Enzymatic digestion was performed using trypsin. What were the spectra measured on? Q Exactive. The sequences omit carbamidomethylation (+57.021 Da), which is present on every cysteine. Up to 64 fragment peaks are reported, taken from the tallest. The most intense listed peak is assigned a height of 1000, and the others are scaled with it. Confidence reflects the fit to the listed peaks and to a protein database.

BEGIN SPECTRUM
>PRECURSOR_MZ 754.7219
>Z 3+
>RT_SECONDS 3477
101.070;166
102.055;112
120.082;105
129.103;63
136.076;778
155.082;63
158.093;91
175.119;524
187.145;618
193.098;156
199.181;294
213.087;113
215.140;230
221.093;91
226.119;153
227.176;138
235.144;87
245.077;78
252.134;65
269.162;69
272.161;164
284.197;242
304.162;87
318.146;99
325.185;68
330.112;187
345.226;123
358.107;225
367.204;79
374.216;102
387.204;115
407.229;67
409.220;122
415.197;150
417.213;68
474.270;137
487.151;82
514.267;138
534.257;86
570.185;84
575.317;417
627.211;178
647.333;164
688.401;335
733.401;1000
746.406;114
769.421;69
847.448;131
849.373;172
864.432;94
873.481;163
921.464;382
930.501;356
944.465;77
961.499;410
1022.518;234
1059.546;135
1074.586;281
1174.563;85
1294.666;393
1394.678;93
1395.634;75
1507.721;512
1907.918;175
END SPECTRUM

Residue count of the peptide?
Residue count: 22.

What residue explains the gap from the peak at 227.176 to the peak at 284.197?
The gap comes to 57.021. The residue that fits is glycine (G), residue mass 57.021.

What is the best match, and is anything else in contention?
1) LIGAPPGYVGYDEGGQLTEAVR (0.99)

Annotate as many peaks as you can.
101.070  imm. Q
102.055  imm. E
136.076  imm. Y
158.093  y1-17
175.119  y1
199.181  a2
226.119  int(GAP)
227.176  b2
252.134  int(PPG)
284.197  b3
318.146  int(PGY)
345.226  y3
415.197  int(PPGY)
417.213  int(PGYV)
474.270  y4
514.267  int(PPGYV)
575.317  y5
688.401  y6
769.421  b8
873.481  y8
930.501  y9
1059.546  y10
1174.563  y11
1907.918  y18
Apparently also in the isolation window: TLGYLNTVLTEER, charge 2, m/z 754.90; its peaks: b2 215.140, b3 272.161, y2 304.162, y4 534.257, y5 647.333, y6 746.406, y7 847.448, y8 961.499, y9 1074.586, y11 1294.666